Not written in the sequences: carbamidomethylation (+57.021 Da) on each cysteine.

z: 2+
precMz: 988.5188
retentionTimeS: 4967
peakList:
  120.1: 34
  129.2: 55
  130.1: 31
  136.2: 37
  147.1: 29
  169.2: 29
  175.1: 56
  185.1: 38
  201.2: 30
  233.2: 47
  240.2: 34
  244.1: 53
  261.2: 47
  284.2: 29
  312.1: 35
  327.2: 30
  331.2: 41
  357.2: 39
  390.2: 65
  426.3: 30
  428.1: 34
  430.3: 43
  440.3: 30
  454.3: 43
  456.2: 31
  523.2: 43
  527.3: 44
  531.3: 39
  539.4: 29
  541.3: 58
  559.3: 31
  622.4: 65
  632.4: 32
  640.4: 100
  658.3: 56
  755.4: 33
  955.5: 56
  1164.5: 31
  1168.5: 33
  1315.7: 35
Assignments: 175.1 y1; 312.1 y2; 755.4 y6; 955.5 y8; 1168.5 y10; 1315.7 y11; 658.3 y11^2+; 120.1 immonium F; 136.2 immonium Y
Best candidate: GTPYEIFNVSLTQTLHR (very likely, 90%)
Modified residues: none
Chemical formula: C89H138N24O27
Error: +3.4 ppm
Explained intensity: 23%
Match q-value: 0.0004
Neutral mass: 1975.023 Da

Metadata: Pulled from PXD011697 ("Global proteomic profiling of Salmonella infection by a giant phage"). Biological source: Salmonella phage SPN3US. Sample details: material: cells; medium: M9CA medium with glucose. Digestion protease: trypsin. Mass spectrometer used: Orbitrap Fusion Lumos. Fragment m/z values are accurate only to about 0.5.